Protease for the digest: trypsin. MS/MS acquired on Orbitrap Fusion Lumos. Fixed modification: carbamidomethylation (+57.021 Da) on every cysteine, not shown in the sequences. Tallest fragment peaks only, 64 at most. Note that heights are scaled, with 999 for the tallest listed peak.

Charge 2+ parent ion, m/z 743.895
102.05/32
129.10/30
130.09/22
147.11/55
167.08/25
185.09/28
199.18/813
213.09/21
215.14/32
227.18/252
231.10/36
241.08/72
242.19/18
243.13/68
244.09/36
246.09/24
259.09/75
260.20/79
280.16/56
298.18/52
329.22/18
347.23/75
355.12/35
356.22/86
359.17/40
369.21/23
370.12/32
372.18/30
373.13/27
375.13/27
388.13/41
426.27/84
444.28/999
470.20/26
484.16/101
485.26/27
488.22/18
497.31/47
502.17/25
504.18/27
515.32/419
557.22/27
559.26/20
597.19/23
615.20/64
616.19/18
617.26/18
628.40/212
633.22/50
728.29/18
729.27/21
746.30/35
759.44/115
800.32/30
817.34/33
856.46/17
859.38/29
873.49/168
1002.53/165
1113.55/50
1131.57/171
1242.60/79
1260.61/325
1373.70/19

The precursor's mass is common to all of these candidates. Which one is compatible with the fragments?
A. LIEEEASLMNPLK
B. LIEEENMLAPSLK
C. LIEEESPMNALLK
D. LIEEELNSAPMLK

B
Matched fragment ions of the b and y series: 10 for A, 16 for B, 10 for C and 10 for D.

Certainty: 99%
Fragment annotation:
- 102.05: immonium E
- 129.10: y1-18
- 130.09: y1-17
- 147.11: y1
- 167.08: internal-PS-18
- 185.09: internal-PS
- 199.18: a2
- 215.14: internal-IE-28
- 227.18: b2
- 231.10: internal-EE-28
- 241.08: internal-EE-18
- 242.19: y2-18
- 243.13: internal-IE
- 244.09: internal-EN
- 246.09: internal-NM
- 259.09: internal-EE
- 260.20: y2
- 280.16: internal-PSL-18
- 298.18: internal-PSL
- 329.22: y3-18
- 347.23: y3
- 355.12: internal-EEN-18
- 356.22: b3
- 359.17: internal-NML
- 369.21: internal-LAPS
- 370.12: internal-EEE-18
- 372.18: internal-IEE
- 373.13: internal-EEN
- 375.13: internal-ENM
- 388.13: internal-EEE
- 426.27: y4-18
- 444.28: y4
- 485.26: b4
- 488.22: internal-ENML
- 497.31: y5-18
- 504.18: internal-EENM
- 515.32: y5
- 628.40: y6
- 759.44: y7
- 856.46: y8-17
- 859.38: b7
- 873.49: y8
- 1002.53: y9
- 1131.57: y10
- 1242.60: y11-18
- 1260.61: y11
- 1373.70: y12